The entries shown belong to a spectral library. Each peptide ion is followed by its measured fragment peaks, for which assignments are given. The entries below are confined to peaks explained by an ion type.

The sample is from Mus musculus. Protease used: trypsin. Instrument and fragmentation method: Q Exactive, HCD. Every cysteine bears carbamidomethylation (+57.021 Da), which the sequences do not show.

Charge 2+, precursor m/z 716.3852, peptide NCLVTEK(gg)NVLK
102.055 : 1.4 imm(E)
129.102 : 9.9 y1-H2O
130.086 : 6.2 y1-NH3
133.043 : 2.2 imm(C(cam))
147.113 : 12.5 y1
185.165 : 2.6 LV-CO internal
213.159 : 1.3 LV internal
246.127 : 8.1 CL-CO internal
247.086 : 13.8 a2
258.054 : 8.9 b2-NH3
260.197 : 10.5 y2
274.121 : 6.0 CL internal
275.081 : 100.0 b2
359.264 : 2.0 y3
360.170 : 5.8 a3
371.139 : 8.3 b3-NH3
373.190 : 1.7 CLV internal
388.165 : 65.4 b3
456.257 : 4.7 K(gg)NV internal
459.240 : 1.3 a4
470.207 : 1.6 b4-NH3
473.308 : 11.7 y4
487.235 : 12.5 b4
569.340 : 2.6 K(gg)NVL internal
659.361 : 4.6 y10++
826.471 : 1.9 y6-H2O
844.484 : 15.7 y6
927.522 : 2.3 y7-H2O
928.510 : 2.1 y7-NH3
945.536 : 82.2 y7
1044.605 : 57.1 y8
1157.687 : 33.6 y9
Probability correct: 0.99

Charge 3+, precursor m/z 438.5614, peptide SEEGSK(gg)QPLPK
101.071 : 6.3 imm(Q)
101.107 : 2.1 imm(K)
102.055 : 6.9 imm(E)
129.102 : 19.9 y1-H2O
130.086 : 7.2 y1-NH3
147.113 : 17.2 y1
183.149 : 5.0 PL-CO internal
189.087 : 64.1 a2
199.071 : 1.8 b2-H2O
211.143 : 1.6 PL internal
217.082 : 53.0 b2
226.155 : 12.6 y2-H2O
227.654 : 6.8 y4++
231.098 : 1.4 EE-CO internal
244.165 : 100.0 y2
259.091 : 1.6 EE internal
328.111 : 1.9 b3-H2O
346.124 : 2.8 b3
357.249 : 6.3 y3
371.205 : 1.9 K(gg)Q internal
385.135 : 1.6 b4-H2O
412.754 : 2.8 y6++
454.302 : 37.1 y4
458.235 : 2.1 SK(gg)Q internal
515.256 : 4.8 GSK(gg)Q internal
540.295 : 6.0 y9-H2O++
565.333 : 10.2 y5-NH3
714.301 : 1.6 b6-H2O
911.523 : 2.1 y7
Probability correct: 0.99

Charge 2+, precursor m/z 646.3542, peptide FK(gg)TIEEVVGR
120.081 : 17.5 imm(F)
175.119 : 7.5 y1
232.140 : 11.2 y2
331.209 : 8.3 y3
390.214 : 17.8 b2
430.273 : 4.3 y4
457.274 : 2.6 K(gg)TI internal
491.260 : 11.7 b3
559.320 : 12.3 y5
572.817 : 9.8 y9++
688.363 : 18.8 y6
801.445 : 24.8 y7
902.494 : 100.0 y8
Probability correct: 0.99